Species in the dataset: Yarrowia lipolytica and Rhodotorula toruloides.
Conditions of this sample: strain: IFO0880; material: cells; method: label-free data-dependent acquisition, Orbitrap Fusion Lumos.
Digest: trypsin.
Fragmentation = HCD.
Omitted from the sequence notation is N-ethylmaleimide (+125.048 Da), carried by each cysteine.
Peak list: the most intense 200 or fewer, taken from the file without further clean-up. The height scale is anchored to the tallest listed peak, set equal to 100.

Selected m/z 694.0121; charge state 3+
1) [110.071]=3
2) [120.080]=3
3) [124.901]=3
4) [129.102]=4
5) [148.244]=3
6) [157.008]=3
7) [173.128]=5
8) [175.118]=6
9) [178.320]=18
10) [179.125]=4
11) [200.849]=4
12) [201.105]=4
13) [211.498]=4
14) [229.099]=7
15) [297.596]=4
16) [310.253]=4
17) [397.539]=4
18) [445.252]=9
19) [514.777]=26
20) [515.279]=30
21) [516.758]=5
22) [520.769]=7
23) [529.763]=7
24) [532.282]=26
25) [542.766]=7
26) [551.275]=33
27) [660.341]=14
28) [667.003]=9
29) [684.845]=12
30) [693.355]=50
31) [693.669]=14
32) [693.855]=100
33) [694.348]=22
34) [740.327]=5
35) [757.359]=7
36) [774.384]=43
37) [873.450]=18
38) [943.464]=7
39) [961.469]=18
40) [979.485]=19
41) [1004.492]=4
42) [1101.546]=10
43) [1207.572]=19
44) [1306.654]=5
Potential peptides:
#1 SLNLHEPSTPMVNQSAAQR | probable, 90%
Formula: C86H142N28O30S | Theoretical neutral mass: 2079.0167 Da | Mass error: -1.1 ppm | Cleavages seen: 8 of 18 | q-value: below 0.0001 | Precursor neutral mass: 2079.014 Da | Residues whose order the peaks leave open: S1-T9, A16-Q18
Matched peaks: 110.071 immonium H, 173.128 a2, 175.118 y1, 201.105 int PM-CO, 229.099 int PM, 445.252 y4, 529.763 b10-H2O++, 532.282 y5, 542.766 y10-NH3++, 551.275 y10++, 660.341 y6, 757.359 y7-NH3, 774.384 y7, 873.450 y8, 961.469 b9-H2O, 979.485 b9, 1004.492 y9, 1101.546 y10, 1207.572 b11, 1306.654 b12